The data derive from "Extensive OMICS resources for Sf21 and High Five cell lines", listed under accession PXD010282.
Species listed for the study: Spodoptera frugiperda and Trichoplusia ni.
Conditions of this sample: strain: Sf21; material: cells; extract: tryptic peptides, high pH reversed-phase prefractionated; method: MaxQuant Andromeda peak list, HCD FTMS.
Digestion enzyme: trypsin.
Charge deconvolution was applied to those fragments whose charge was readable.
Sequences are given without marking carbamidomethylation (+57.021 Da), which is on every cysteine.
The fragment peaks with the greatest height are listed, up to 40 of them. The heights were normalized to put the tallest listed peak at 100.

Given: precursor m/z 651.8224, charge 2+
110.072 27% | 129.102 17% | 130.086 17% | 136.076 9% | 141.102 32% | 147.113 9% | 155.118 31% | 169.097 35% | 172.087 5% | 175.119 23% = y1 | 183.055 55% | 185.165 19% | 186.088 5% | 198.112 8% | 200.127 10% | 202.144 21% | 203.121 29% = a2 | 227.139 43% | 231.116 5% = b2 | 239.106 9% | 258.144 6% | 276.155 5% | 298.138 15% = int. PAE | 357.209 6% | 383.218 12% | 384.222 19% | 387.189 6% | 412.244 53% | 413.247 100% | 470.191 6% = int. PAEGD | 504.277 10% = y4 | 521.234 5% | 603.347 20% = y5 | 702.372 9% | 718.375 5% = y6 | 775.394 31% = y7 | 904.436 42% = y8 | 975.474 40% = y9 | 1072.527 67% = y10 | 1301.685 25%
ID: VMPAEGDVTVER
Confidence in the match: very strong, 99%
Also possible: none
Modified residues: none | Chemical formula: C54H91N15O20S | Precursor error: +1.3 ppm | Explained intensity: 33% | Residues whose order the peaks leave open: V1-M2, T9-E11